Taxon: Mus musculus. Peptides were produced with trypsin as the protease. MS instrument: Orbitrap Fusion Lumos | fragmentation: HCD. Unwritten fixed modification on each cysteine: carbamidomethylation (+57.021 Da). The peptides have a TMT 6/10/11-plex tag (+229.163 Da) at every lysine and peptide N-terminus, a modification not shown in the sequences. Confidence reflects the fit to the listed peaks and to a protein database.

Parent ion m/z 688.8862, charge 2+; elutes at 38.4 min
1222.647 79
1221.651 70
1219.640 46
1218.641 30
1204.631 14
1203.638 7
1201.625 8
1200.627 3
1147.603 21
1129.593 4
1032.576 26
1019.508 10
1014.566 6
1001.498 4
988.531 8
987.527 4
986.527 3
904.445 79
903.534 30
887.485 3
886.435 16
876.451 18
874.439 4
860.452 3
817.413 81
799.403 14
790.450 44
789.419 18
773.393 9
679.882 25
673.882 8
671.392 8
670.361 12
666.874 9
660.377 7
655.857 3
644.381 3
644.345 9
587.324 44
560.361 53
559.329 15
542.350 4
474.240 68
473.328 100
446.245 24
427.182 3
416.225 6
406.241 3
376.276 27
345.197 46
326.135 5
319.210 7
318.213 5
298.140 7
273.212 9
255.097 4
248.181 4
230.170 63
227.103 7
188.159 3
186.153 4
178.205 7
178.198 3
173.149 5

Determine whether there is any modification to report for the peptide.
The answer is no.

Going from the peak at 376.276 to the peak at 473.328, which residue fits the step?
The residue matching the gap of 97.052 is proline (P), residue mass 97.053.

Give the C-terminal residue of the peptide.
Lysine (K)

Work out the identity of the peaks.
230.170 intact tag | 345.197 b1 | 376.276 y1 | 446.245 a2 | 473.328 y2 | 474.240 b2 | 542.350 y3-H2O | 559.329 a3 | 560.361 y3 | 587.324 b3 | 670.361 b4-H2O | 671.392 y4-H2O | 679.882 precursor-H2O²⁺ | 789.419 a5 | 790.450 y5 | 799.403 b5-H2O | 817.413 b5 | 876.451 a6 | 886.435 b6-H2O | 903.534 y6 | 904.445 b6 | 1001.498 b7 | 1014.566 y7-H2O | 1032.576 y7

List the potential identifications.
1. DELTESPK - 99%

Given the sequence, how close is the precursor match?
We calculate m/z 688.8873, so the error is -1.6 ppm.

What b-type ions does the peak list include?
b1, b2, b3, b5, b6 and b7.

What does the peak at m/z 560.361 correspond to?
The peak at m/z 560.361 is the ion y3, which here means the last 3 residues (SPK), charge 1+.

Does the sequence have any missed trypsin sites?
Zero.